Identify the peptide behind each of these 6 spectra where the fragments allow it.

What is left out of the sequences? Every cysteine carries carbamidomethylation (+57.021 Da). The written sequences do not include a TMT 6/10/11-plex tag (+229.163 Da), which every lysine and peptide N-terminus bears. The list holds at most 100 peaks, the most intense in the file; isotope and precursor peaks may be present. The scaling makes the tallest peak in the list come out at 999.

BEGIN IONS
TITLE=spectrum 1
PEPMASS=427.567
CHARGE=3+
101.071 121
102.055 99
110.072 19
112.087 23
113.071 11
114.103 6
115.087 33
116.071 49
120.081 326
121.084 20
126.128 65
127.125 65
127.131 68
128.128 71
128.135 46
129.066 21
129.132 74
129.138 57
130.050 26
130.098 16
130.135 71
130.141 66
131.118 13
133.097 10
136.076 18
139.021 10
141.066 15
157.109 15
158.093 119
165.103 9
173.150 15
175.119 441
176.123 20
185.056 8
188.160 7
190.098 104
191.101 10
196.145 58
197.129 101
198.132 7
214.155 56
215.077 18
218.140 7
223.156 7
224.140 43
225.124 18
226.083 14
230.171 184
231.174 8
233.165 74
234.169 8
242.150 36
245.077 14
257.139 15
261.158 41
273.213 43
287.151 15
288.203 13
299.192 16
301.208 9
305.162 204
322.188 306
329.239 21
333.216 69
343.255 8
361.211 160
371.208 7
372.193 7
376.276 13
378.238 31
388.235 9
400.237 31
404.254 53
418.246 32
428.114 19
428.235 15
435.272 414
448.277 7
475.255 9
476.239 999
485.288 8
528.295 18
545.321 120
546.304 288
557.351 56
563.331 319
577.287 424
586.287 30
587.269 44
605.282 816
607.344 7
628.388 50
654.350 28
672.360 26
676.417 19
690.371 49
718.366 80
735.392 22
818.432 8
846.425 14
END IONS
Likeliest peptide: MDELQLFR, 99%
Modified residues: only the fixed ones | Calculated mass: 1279.6797 Da | Species: Homo sapiens
Matched peaks:
175.119  y1
322.188  y2
435.272  y3
218.140  y3++
563.331  y4
676.417  y5
361.211  b1
476.239  b2
605.282  b3
718.366  b4
846.425  b5
157.109  y1-H2O
158.093  y1-NH3
305.162  y2-NH3
418.246  y3-NH3
545.321  y4-H2O
546.304  y4-NH3
587.269  b3-H2O
333.216  a1
577.287  a3
690.371  a4
818.432  a5
214.155  int. LQ-CO
233.165  int. LF-CO
242.150  int. LQ
245.077  int. DE
261.158  int. LF
101.071  immonium Q
102.055  immonium E
112.087  immonium R-NH3
120.081  immonium F
230.171  tag ion
126.128  reporter ion
127.125  reporter ion
127.131  reporter ion
128.128  reporter ion
128.135  reporter ion
129.132  reporter ion
129.138  reporter ion
130.135  reporter ion
130.141  reporter ion
121.084  immonium F iso1
176.123  y1 iso1
231.174  tag ion iso1
234.169  int. LF-CO iso1

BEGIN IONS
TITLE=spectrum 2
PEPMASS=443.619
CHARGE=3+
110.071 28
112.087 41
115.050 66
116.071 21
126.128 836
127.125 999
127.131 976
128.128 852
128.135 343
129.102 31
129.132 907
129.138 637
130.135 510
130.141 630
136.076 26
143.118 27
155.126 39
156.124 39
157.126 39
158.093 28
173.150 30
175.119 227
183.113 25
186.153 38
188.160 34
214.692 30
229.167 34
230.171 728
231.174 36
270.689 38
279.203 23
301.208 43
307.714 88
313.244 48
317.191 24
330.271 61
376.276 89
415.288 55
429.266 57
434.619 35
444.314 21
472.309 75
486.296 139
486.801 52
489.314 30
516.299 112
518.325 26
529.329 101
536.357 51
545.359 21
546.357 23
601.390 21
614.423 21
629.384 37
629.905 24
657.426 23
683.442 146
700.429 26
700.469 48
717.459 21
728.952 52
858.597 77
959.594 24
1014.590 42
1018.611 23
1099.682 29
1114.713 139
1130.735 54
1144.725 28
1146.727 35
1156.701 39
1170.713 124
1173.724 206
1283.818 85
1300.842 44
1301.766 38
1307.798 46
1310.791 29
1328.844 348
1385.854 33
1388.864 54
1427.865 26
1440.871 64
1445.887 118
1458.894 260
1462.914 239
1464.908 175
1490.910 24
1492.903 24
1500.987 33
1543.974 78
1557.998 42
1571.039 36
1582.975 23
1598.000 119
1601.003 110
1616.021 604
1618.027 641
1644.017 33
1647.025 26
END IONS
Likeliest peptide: AQSIPARK, 90%
Modified residues: only the fixed ones | Calculated mass: 1327.8342 Da | Species: Homo sapiens
Matched peaks:
376.276  y1
700.469  y4
301.208  b1
429.266  b2
516.299  b3
629.384  b4
683.442  y4-NH3
601.390  a4
1328.844  precursor
112.087  immonium R-NH3
230.171  tag ion
126.128  reporter ion
127.125  reporter ion
127.131  reporter ion
128.128  reporter ion
128.135  reporter ion
129.132  reporter ion
129.138  reporter ion
130.135  reporter ion
130.141  reporter ion
231.174  tag ion iso1

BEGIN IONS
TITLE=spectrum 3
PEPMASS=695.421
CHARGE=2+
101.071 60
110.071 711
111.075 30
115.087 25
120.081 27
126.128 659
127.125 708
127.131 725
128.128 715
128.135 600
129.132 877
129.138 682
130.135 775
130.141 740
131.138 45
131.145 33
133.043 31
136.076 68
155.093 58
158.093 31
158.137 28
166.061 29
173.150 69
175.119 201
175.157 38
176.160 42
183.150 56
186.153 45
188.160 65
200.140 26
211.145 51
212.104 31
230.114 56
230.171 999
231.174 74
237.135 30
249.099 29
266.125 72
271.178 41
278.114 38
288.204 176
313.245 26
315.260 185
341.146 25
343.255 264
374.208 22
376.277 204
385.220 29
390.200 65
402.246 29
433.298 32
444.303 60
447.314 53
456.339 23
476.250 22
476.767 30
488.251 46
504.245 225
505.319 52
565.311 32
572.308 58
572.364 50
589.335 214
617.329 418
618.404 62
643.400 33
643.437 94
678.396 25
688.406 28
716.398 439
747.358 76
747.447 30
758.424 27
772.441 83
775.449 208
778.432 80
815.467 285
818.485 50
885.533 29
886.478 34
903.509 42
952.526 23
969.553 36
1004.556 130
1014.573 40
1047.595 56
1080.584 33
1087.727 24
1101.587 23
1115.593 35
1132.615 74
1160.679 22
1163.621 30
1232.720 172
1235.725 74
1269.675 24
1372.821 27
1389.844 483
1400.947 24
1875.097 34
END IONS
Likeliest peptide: LTQAELEK, 90%
Modified residues: only the fixed ones | Calculated mass: 1388.8281 Da | Species: Homo sapiens
Matched peaks:
376.277  y1
505.319  y2
618.404  y3
747.447  y4
818.485  y5
1047.595  y7
343.255  b1
444.303  b2
572.364  b3
643.400  b4
772.441  b5
885.533  b6
1014.573  b7
315.260  a1
1389.844  precursor
101.071  immonium Q
230.171  tag ion
126.128  reporter ion
127.125  reporter ion
127.131  reporter ion
128.128  reporter ion
128.135  reporter ion
129.132  reporter ion
129.138  reporter ion
130.135  reporter ion
130.141  reporter ion
131.138  reporter ion
131.145  reporter ion
231.174  tag ion iso1

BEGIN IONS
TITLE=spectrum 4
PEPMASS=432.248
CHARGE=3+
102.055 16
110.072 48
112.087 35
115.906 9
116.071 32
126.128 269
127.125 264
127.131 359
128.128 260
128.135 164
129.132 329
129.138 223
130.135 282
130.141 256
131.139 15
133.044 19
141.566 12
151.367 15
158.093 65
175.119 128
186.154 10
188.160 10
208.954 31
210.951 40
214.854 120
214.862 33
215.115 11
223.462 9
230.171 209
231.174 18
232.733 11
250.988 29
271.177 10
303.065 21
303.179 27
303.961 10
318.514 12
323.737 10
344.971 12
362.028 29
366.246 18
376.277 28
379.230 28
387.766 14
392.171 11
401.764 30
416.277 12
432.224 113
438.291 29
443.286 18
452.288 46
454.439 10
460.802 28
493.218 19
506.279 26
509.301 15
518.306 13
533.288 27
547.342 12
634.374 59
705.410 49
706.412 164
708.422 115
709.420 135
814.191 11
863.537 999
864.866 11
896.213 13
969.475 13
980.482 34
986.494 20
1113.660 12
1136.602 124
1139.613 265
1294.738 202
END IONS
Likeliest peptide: KSGATCGR, 90%
Modified residues: only the fixed ones | Calculated mass: 1293.7229 Da | Species: Homo sapiens
Matched peaks:
175.119  y1
392.171  y3
493.218  y4
366.246  b3++
401.764  b4++
452.288  b5++
158.093  y1-NH3
215.115  y2-NH3
443.286  b5-H2O++
1294.738  precursor
112.087  immonium R-NH3
133.044  immonium C(cam)
230.171  tag ion
126.128  reporter ion
127.125  reporter ion
127.131  reporter ion
128.128  reporter ion
128.135  reporter ion
129.132  reporter ion
129.138  reporter ion
130.135  reporter ion
130.141  reporter ion
131.139  reporter ion
231.174  tag ion iso1

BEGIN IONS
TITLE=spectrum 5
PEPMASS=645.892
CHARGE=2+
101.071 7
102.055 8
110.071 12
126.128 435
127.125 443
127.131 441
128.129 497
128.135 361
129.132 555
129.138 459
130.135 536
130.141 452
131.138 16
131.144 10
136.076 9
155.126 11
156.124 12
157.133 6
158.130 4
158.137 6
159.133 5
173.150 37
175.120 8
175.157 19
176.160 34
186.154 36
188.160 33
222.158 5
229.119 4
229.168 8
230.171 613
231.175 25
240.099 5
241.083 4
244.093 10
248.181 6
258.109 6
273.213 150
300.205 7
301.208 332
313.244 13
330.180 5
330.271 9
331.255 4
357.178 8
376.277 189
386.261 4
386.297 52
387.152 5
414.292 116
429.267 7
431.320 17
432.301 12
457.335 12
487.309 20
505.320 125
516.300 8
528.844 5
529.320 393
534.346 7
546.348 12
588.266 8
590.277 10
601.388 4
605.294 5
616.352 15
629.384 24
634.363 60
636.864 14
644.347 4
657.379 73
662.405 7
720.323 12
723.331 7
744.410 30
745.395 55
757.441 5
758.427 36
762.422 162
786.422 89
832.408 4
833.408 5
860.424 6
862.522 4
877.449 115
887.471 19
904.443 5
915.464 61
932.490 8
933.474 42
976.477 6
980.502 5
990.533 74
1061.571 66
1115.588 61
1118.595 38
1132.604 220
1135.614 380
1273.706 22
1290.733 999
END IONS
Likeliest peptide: AQSLQSAK, 60%; ALTDREK, 5%
Matched peaks (first sequence):
376.277  y1
534.346  y3
662.405  y4
862.522  y6
301.208  b1
429.267  b2
516.300  b3
629.384  b4
757.441  b5
273.213  a1
601.388  a4
101.071  immonium Q
230.171  tag ion
126.128  reporter ion
127.125  reporter ion
127.131  reporter ion
128.129  reporter ion
128.135  reporter ion
129.132  reporter ion
129.138  reporter ion
130.135  reporter ion
130.141  reporter ion
131.138  reporter ion
131.144  reporter ion
231.175  tag ion iso1

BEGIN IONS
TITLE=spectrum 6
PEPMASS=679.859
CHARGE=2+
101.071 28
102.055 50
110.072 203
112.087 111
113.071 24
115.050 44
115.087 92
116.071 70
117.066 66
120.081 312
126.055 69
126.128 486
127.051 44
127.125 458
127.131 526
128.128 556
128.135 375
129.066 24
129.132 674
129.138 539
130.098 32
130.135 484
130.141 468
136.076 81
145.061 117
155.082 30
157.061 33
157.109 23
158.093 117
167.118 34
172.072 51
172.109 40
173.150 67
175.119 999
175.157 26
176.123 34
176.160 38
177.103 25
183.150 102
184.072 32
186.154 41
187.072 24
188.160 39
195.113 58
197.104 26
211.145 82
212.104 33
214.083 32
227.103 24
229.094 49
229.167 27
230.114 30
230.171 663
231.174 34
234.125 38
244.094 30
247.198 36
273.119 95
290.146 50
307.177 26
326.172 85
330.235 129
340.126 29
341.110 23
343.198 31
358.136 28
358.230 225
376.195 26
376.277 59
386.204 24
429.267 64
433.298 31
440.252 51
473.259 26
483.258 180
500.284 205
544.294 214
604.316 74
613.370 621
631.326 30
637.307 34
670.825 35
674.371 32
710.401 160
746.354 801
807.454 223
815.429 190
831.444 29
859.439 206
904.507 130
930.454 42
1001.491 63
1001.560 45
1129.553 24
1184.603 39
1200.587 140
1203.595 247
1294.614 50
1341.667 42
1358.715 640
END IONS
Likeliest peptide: QADSDIPLDR, 99%
Modified residues: only the fixed ones | Calculated mass: 1357.7040 Da | Species: Homo sapiens
Matched peaks:
175.119  y1
290.146  y2
500.284  y4
613.370  y5
815.429  y7
930.454  y8
1001.491  y9
358.230  b1
429.267  b2
544.294  b3
631.326  b4
746.354  b5
859.439  b6
1184.603  b9
157.109  y1-H2O
158.093  y1-NH3
273.119  y2-NH3
386.204  y3-NH3
483.258  y4-NH3
330.235  a1
831.444  a6
1358.715  precursor
183.150  int. IP-CO
187.072  int. AD
211.145  int. IP
326.172  int. DIP
101.071  immonium Q
112.087  immonium R-NH3
230.171  tag ion
126.128  reporter ion
127.125  reporter ion
127.131  reporter ion
128.128  reporter ion
128.135  reporter ion
129.132  reporter ion
129.138  reporter ion
130.135  reporter ion
130.141  reporter ion
176.123  y1 iso1
231.174  tag ion iso1

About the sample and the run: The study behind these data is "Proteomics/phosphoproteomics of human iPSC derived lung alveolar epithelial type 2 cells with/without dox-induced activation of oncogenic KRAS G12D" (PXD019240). Organism of origin: Homo sapiens. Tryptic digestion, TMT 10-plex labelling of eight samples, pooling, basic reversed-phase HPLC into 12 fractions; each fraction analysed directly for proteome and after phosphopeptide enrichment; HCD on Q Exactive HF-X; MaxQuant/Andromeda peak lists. The proteins underwent trypsin digestion. Source instrument: Q Exactive HF-X. Note that fragments of known charge are reported as if singly charged.